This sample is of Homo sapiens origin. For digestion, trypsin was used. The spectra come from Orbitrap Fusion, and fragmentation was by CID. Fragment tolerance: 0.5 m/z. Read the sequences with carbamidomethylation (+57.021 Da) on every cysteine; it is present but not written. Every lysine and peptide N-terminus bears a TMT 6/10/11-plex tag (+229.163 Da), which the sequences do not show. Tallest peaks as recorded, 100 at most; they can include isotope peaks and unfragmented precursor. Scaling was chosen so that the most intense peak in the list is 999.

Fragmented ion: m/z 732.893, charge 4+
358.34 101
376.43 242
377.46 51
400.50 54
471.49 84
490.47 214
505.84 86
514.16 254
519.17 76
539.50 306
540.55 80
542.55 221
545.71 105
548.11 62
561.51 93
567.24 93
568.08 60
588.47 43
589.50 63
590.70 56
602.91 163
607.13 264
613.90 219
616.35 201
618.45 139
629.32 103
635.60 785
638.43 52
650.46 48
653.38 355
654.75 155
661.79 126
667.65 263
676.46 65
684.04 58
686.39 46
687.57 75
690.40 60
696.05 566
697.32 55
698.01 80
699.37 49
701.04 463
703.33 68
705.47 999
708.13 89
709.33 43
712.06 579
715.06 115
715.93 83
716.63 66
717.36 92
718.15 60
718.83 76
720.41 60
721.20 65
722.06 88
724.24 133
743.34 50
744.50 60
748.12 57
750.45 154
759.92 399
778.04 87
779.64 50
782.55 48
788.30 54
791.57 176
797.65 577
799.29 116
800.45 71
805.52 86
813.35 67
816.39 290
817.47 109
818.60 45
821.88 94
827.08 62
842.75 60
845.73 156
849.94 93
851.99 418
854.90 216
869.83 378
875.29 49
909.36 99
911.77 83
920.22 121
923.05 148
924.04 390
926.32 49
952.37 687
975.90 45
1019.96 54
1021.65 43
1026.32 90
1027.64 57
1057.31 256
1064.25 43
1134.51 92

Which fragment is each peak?
358.34,y1-H2O+
376.43,y1+
377.46,y1+ iso1
539.50,y2+
540.55,y2+ iso1
567.24,b12+++
653.38,y3+
667.65,b15+++ or b2-NH3+
705.47,b16+++
778.04,b10++
782.55,b3-NH3+
797.65,b18+++
816.39,y4+
817.47,y4+ iso1
821.88,b11++
849.94,b12++
851.99,b19+++
952.37,b14++
1057.31,b16++

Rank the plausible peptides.
1. KPDVSHGEM[Oxidation]VSGFGPIYNYK (0.98)

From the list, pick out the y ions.
y1, y2, y3 and y4.

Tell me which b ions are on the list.
b10, b11, b12, b14, b16, b18 and b19.

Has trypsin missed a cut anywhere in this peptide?
None present.

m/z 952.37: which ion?
You are looking at b14++ at m/z 952.37, which corresponds to the first 14 residues (KPDVSHGEMVSGFG), charge 2+.